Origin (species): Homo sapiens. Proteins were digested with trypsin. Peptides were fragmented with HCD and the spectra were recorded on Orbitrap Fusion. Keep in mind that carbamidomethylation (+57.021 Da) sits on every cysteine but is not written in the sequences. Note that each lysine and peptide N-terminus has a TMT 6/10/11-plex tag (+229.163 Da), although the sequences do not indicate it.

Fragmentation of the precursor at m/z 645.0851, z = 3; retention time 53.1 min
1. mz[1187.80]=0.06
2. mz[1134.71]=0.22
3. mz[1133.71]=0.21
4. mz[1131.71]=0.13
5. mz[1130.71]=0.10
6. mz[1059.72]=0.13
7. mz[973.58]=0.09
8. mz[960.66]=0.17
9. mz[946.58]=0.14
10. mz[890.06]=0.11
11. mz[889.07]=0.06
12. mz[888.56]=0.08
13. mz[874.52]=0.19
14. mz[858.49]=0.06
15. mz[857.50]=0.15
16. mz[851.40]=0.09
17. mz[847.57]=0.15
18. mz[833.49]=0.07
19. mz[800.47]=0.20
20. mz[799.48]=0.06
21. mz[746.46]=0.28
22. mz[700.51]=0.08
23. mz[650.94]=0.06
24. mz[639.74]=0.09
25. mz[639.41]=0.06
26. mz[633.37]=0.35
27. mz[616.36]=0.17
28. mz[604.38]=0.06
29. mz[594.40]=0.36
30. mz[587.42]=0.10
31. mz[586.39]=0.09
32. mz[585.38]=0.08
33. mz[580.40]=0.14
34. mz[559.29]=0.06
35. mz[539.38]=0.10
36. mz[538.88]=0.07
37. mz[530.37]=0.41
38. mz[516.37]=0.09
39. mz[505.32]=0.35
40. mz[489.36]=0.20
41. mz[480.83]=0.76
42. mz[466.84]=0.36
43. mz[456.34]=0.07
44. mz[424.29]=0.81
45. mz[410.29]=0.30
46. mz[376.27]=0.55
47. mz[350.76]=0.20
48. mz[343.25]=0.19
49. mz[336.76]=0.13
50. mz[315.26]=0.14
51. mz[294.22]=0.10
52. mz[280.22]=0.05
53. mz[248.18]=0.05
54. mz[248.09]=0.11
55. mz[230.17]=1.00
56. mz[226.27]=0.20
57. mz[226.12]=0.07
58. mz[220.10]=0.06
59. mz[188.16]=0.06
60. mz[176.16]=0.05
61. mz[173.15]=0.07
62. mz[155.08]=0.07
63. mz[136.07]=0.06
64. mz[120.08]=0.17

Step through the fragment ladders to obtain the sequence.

Converting the precursor at m/z 645.0851 (3+) to neutral mass gives 1932.233 Da.

Here is the y series, read from the C-terminus and starting from water plus a proton (19.018):
y1 376.27: +357.25 = K(+229.16)
y2 505.32: +129.05 = E
y3 633.37: +128.05 = Q
y4 746.46: +113.09 = L/I
y5 874.52: +128.06 = Q
y6 973.58: +99.06 = V
From the last y ion to the whole peptide (MH+): 959.66 = an unread stretch

The b series goes from the N-terminus, and its starting value is a proton (1.007):
b2 700.51: +699.50 = maybe K(+229.16) + L/I, after taking off the terminal +229.16; order not shown
b3 847.57: +147.06 = F
b4 960.66: +113.09 = L/I
b5 1059.72: +99.06 = V

Combined: [gap 699.50]FLVQLQEK. These steps give only the mass of each gap. L is written for L/I.

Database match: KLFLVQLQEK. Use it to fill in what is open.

699.50 Da is (tmt)-K(tmt)L, whose residues add up to 699.505.
The whole peptide comes to 1932.238 Da, against 1932.233 measured.

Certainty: secure
Peak assignments: 376.27 -> y1 | 505.32 -> y2 | 633.37 -> y3 | 746.46 -> y4 | 874.52 -> y5 | 973.58 -> y6 | 294.22 -> b1++ | 700.51 -> b2 | 350.76 -> b2++ | 847.57 -> b3 | 424.29 -> b3++ | 960.66 -> b4 | 480.83 -> b4++ | 1059.72 -> b5 | 530.37 -> b5++ | 594.40 -> b6++ | 650.94 -> b7++ | 857.50 -> y5-NH3 | 639.41 -> parent-NH3+++ | 120.08 -> imm(F) | 230.17 -> cleaved tag